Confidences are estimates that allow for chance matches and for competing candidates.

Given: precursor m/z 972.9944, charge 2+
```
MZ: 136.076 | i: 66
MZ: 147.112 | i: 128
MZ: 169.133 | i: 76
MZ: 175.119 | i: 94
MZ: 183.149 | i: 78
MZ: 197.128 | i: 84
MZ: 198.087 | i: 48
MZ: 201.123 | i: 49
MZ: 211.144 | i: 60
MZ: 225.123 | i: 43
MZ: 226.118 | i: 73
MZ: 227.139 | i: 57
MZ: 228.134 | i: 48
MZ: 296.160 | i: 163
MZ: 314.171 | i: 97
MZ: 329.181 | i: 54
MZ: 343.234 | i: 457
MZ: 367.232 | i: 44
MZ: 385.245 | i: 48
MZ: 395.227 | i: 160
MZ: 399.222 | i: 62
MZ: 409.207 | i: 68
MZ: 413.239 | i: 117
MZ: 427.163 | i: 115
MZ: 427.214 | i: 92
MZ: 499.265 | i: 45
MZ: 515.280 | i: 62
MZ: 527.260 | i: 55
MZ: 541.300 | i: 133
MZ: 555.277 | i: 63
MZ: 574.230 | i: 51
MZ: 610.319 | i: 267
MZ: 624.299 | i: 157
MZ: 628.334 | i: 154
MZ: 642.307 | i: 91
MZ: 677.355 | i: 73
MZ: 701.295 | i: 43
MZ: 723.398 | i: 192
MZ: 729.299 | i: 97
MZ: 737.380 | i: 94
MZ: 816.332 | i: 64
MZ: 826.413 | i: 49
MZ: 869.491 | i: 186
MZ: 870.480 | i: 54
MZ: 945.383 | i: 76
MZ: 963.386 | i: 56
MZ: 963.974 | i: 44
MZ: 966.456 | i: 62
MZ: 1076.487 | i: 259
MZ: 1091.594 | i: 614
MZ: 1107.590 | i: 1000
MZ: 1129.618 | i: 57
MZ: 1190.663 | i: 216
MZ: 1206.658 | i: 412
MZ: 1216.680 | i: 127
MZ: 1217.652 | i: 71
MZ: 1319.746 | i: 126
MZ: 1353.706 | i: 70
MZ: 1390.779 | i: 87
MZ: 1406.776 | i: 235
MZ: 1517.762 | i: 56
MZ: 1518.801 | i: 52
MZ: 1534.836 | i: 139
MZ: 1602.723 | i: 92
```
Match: C(+39.99)VTTFHSFLPLC(+57.02)GVPVK [speculative]
Peak identities:
| m/z | ion |
|---|---|
| 147.112 | y1 |
| 343.234 | y3 |
| 427.163 | b4-H2O |
| 527.260 | internal-PLC(+57.02)GV |
| 574.230 | b5-H2O |
| 729.299 | b6 |
| 816.332 | b7 |
| 869.491 | y8 |
| 945.383 | b8-H2O |
| 963.386 | b8 |
| 963.974 | parent-H2O(2+) |
| 1076.487 | b9 |
| 1216.680 | y11 |
| 1602.723 | b14 |

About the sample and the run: Derived from Mus musculus. Cleaved with trypsin. Fragmentation was done with HCD.